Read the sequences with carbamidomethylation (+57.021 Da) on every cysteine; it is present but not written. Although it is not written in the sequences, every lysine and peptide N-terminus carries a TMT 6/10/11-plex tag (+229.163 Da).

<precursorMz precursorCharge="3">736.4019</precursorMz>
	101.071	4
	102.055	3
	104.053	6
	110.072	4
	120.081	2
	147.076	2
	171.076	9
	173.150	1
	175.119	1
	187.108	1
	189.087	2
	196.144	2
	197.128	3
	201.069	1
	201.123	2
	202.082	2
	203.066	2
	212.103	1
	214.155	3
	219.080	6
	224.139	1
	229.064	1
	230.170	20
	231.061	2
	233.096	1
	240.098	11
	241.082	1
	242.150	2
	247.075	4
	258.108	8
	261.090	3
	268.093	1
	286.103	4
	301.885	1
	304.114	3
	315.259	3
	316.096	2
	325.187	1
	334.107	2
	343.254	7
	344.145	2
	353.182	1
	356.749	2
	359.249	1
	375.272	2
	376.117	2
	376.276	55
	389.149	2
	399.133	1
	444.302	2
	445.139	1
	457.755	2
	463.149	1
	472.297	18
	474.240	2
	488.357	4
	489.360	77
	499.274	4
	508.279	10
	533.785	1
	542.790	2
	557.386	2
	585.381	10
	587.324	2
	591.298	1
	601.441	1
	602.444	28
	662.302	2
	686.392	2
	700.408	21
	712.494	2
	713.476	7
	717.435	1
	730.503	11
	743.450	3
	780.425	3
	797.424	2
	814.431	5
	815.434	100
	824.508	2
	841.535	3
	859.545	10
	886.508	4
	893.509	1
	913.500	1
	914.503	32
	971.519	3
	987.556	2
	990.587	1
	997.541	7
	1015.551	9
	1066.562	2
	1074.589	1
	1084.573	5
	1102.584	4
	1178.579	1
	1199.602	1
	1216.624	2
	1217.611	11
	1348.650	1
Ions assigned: 376.276 (y(1) +K), 489.360 (y(2) +I), 602.444 (y(3) +I), 730.503 (y(4) +Q), 859.545 (y(5) +E), 990.587 (y(6) +M), 343.254 (b(1) +L), 472.297 (b(2) +E), 585.381 (b(3) +L), 700.408 (b(4) +D), 815.434 (b(5) +D), 914.503 (b(6) +V), 1015.551 (b(7) +T), 1102.584 (b(8) +S), 1217.611 (b(9) +N[+0.9840]), 1348.650 (b(10) +M), 359.249 (y(1)-NH3), 712.494 (y(4)-H2O), 713.476 (y(4)-NH3), 841.535 (y(5)-H2O), 797.424 (b(5)-H2O), 997.541 (b(7)-H2O), 1084.573 (b(8)-H2O), 1199.602 (b(9)-H2O), 315.259 (a(1)), 444.302 (a(2)), 557.386 (a(3)), 886.508 (a(6)), 987.556 (a(7)), 1074.589 (a(8)), 171.076 (int. TS-H2O), 189.087 (int. TS), 201.123 (int. VT), 203.066 (int. SN[+0.9840]), 214.155 (int. QI-CO), 219.080 (int. N[+0.9840]M-CO), 231.061 (int. DD), 233.096 (int. ME-CO), 240.098 (int. EQ-H2O), 242.150 (int. QI), 247.075 (int. N[+0.9840]M), 258.108 (int. EQ), 261.090 (int. ME), 286.103 (int. TSN[+0.9840]-H2O), 304.114 (int. TSN[+0.9840]), 316.096 (int. SN[+0.9840]M-H2O), 334.107 (int. SN[+0.9840]M), 344.145 (int. LDD), 376.117 (int. N[+0.9840]ME), 389.149 (int. MEQ), 463.149 (int. SN[+0.9840]ME), 101.071 (immonium Q), 102.055 (immonium E), 104.053 (immonium M), 230.170 (cleaved tag)
Suggested sequence: LELDDVTSN[+0.9840]MEQIIK - high
Modified residues: deamidation on N9
Formula: C90[13C]8H165N19[15N]2O33S
Error: +1.4 ppm
Cleavages seen: 14 of 14
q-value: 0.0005
Measured neutral mass: 2206.184 Da
Order taken from the database: none

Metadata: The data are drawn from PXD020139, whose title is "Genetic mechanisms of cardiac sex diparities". The sample was sourced from Mus musculus. Hearts lysed with or without subcellular fractionation, reduced (TCEP), alkylated (CAM), methanol/chloroform precipitated, trypsin digested, TMT 10-plex labelled (adult) or label-free (e9.5), StageTip or high-pH reversed-phase fractionated into 10 fractions, LC-MS/MS on Q Exactive HF. Sample details: material: heart; mixed conditions: sexes and strains or genotypes in one TMT set; fraction: 3. Enzyme: trypsin. The measurements used Q Exactive HF as the mass spectrometer and HCD for fragmentation.